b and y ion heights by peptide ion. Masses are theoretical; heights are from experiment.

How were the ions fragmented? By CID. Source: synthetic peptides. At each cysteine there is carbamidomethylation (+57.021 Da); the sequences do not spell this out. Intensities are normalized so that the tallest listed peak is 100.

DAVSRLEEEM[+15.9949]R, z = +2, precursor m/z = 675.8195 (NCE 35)
265.140 1 b5++
286.140 2 b3
322.154 22 y2
355.145 1 y5++
373.172 2 b4
386.203 1 b7++
451.197 16 y3
489.737 2 y7++
515.246 1 b9++
529.273 8 b5
533.253 2 y8++
580.240 15 y4
582.788 4 y9++
588.764 2 b10++
618.306 100 y10++
642.357 5 b6
709.282 4 y5
771.400 26 b7
822.366 8 y6
900.442 37 b8
978.467 2 y7
1029.485 83 b9
1065.499 1 y8
1164.568 1 y9
1176.520 6 b10
1235.605 1 y10

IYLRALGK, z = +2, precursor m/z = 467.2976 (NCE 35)
147.113 4 y1
204.134 16 y2
272.682 1 y5++
277.155 18 b2
309.192 1 b5++
317.218 4 y3
329.224 8 y6++
388.255 6 y4
390.239 1 b3
394.245 1 b7++
410.756 45 y7++
544.357 17 y5
546.340 7 b4
617.377 8 b5
657.441 100 y6
730.461 42 b6
787.482 29 b7
820.504 31 y7

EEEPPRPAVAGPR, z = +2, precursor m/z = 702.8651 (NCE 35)
259.092 1 b2
272.172 1 y2
329.193 1 y3
334.198 2 y7++
388.135 1 b3
400.230 1 y4
412.248 1 y8++
418.201 1 b7++
460.775 1 y9++
485.188 1 b4
499.299 1 y5
503.254 1 b9++
509.301 100 y10++
567.283 1 b11++
570.336 1 y6
573.823 24 y11++
615.809 5 b12++
638.344 13 y12++
667.389 14 y7
738.342 2 b6
823.490 1 y8
906.432 1 b8
920.542 1 y9
1005.500 2 b9
1017.595 1 y10
1076.537 2 b10
1133.559 2 b11
1146.638 1 y11
1230.611 1 b12
1275.680 1 y12

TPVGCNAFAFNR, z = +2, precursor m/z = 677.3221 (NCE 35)
199.108 3 b2
289.162 9 y2
298.176 16 b3
355.198 5 b4
363.190 1 y6++
420.212 1 y7++
436.230 26 y3
500.227 5 y8++
507.267 39 y4
515.228 4 b5
528.738 4 y9++
578.272 22 y10++
626.798 78 y11++
629.271 5 b6
654.336 42 y5
700.308 7 b7
725.373 22 y6
839.416 28 y7
847.377 5 b8
918.414 5 b9
999.447 23 y8
1056.468 100 y9
1065.482 5 b10
1155.536 23 y10
1179.525 3 b11
1252.589 1 y11

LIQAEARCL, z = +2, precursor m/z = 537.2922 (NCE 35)
227.175 25 b2
260.139 1 y4++
292.133 21 y2
324.660 2 y5++
355.234 40 b3
360.179 1 y6++
391.730 4 b7++
424.208 77 y7++
426.271 19 b4
448.234 27 y3
471.745 100 b8++
480.750 29 y8++
519.271 71 y4
555.314 16 b5
626.351 12 b6
648.313 38 y5
719.350 69 y6
782.452 31 b7
847.409 69 y7
942.483 8 b8
960.493 2 y8

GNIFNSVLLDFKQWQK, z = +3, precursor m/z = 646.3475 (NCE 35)
172.072 1 b2
231.129 1 y3++
275.171 1 y2
285.156 4 b3
295.158 1 y4++
359.206 1 y5++
432.224 2 b4
432.740 2 y6++
461.251 1 y3
490.253 1 y7++
546.795 2 y8++
589.309 9 y4
603.338 4 y9++
652.872 2 y10++
674.867 1 b12++
696.388 5 y11++
717.404 1 y5
738.896 1 b13++
753.409 44 y12++
826.943 100 y13++
831.936 1 b14++
845.452 1 b8
864.473 1 y6
883.485 31 y14++
895.965 1 b15++
940.507 1 y15++
958.536 1 b9
979.500 1 y7
1073.563 1 b10
1092.584 1 y8
1205.668 1 y9
1220.631 1 b11
1391.768 1 y11